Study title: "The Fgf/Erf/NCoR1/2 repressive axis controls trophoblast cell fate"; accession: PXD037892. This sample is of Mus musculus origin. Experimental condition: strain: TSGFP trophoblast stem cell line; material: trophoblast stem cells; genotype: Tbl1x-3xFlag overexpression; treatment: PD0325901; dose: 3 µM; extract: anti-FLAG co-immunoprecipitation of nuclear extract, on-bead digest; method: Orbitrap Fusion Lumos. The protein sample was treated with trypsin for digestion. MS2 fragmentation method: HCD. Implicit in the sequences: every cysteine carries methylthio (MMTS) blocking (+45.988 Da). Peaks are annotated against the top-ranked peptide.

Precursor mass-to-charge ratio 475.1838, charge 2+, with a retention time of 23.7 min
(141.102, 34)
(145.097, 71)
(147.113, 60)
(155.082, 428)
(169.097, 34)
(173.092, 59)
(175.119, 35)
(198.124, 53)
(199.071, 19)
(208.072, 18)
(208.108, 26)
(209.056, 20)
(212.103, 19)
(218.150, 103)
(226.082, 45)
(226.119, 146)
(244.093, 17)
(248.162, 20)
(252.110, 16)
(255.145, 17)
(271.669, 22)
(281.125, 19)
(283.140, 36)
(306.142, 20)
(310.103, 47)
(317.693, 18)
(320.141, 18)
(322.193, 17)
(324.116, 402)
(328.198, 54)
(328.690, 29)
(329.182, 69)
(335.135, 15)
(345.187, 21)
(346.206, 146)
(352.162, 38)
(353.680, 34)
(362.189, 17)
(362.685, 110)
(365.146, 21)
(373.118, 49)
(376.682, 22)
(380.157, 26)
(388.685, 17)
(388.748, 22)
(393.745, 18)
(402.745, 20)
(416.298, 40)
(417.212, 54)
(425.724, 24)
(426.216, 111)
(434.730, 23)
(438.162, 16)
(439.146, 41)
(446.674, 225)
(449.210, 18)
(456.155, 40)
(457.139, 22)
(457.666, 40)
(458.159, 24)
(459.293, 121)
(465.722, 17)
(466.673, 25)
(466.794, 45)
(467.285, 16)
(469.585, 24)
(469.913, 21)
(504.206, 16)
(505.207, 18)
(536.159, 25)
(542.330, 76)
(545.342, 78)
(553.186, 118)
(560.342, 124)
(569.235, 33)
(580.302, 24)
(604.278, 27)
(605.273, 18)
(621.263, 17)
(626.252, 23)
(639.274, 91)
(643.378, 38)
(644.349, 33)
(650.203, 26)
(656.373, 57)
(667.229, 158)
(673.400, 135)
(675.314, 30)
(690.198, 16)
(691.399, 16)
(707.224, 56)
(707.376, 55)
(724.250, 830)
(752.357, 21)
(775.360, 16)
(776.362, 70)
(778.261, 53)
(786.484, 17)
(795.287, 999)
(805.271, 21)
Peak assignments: {"y1": 175.119, "y2": 324.116, "y3": 439.146, "y4": 553.186, "y5": 667.229, "y6": 724.250, "y7": 795.287, "y8^2": 446.674, "b2": 155.082, "b3": 226.119, "b4": 283.140, "b7": 626.252, "y4-NH3": 536.159, "y5-NH3": 650.203, "y6-NH3": 707.224, "y7-NH3": 778.261, "y8-NH3^2": 438.162, "b3-H2O": 208.108, "b5-NH3": 380.157, "a3": 198.124, "a4": 255.145, "precursor-NH3^2": 466.673, "int(PA-CO)": 141.102, "int(PA)": 169.097, "int(PAGNND)": 569.235}
Peptide call: GPAGNNDCR
P(correct): 99%
Other possibilities: none
PTMs: only the fixed ones
Formula: C34H56N14O14S2
Calculated monoisotopic mass: 948.3542 Da
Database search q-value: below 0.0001
Further peaks fit a co-eluting peptide: ENM(+15.99)TLQAK [z=2] - y1 147.113, y2 218.150, b2 244.093, y3 346.206, y4 459.293, y5 560.342, y6 707.376